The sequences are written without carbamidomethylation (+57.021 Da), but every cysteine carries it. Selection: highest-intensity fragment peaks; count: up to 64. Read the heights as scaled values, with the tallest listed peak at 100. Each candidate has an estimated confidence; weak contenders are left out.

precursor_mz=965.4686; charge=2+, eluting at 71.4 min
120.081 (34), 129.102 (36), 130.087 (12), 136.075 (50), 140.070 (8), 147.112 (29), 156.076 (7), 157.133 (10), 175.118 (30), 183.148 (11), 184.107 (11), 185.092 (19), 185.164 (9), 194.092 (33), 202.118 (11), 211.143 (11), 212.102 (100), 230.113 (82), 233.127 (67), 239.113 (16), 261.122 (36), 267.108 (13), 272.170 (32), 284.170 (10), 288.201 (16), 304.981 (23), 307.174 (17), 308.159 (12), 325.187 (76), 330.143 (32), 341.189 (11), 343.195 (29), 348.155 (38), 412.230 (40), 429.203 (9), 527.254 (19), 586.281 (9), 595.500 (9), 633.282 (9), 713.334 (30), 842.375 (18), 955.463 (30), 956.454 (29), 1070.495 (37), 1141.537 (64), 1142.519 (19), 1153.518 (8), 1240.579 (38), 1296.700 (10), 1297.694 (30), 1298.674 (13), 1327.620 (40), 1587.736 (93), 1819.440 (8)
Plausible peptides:
1) QTLPYSVADLEWDAGHK - firm
PTMs: none
Elemental formula: C87H128N22O28
Precursor error: -2.2 ppm
Bond coverage: 14 of 16
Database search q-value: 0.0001
Observed mass: 1928.923 Da
Marked peaks: {"y1-H2O": 129.10, "y1-NH3": 130.09, "immonium Y": 136.08, "y1": 147.11, "internal-LP-CO": 183.15, "a2": 202.12, "internal-LP": 211.14, "b2-H2O": 212.10, "b2": 230.11, "internal-PY-CO": 233.13, "internal-PY": 261.12, "y2": 284.17, "b3-H2O": 325.19, "internal-PYS-H2O": 330.14, "y3": 341.19, "b3": 343.20, "internal-PYS": 348.16, "y4": 412.23, "y5": 527.25, "b5-NH3": 586.28, "internal-PYSVAD": 633.28, "y6": 713.33, "y7": 842.38, "y8": 955.46, "precursor-H2O++": 956.45, "y9": 1070.50, "y10": 1141.54, "y11": 1240.58, "y12": 1327.62, "y14": 1587.74}

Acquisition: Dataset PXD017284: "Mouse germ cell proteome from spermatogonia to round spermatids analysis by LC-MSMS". Species sampled: Mus musculus. Sample details: material: male germ cells; fraction: fraction 2. Proteins were proteolysed with trypsin. Peptides were fragmented with HCD and the spectra were recorded on Q Exactive HF.